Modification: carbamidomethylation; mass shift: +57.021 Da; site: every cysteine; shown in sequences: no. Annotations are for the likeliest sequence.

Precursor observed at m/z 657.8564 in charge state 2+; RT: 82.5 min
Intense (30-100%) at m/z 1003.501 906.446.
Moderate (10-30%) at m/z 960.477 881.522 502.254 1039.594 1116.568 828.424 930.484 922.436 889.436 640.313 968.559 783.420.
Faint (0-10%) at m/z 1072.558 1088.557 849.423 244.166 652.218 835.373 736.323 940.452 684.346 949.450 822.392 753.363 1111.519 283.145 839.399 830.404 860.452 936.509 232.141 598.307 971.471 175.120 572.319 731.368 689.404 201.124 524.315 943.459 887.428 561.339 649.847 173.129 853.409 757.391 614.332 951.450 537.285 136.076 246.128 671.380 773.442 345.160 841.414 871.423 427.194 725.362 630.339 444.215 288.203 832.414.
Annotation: {"y1 +R": 175.12, "y7": 731.37, "y8 +T": 832.41, "y9 +G": 889.44, "y10 +A": 960.48, "y11^2 +I": 537.29, "y9-18": 871.42, "y10-17": 943.46, "b11-18": 936.51}
Putative peptide: LAGIAGTLAGEGER (probable)
Modifications: none; Monoisotopic mass: 1313.6939 Da; Precursor mass error: +3.3 ppm; Explained intensity: 12%; Bonds covered: 6 of 13; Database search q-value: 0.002; Source protein: HEAT repeat-containing protein (BN1205_084400, V4Z0S5); Residues: 714-727; Stretches of unproven order: L1-G3, L8-E13
Further peaks fit a co-eluting peptide: SLLPGCQSVISR, 2+, precursor 658.85. Ions: b2 201.12, y5 561.34, y7 849.42, y8 906.45, y9 1003.50

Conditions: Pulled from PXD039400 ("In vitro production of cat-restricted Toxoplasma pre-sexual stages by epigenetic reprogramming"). Species in the dataset: Homo sapiens and Toxoplasma gondii RH. Protease used: trypsin. MS used: Q Exactive HF.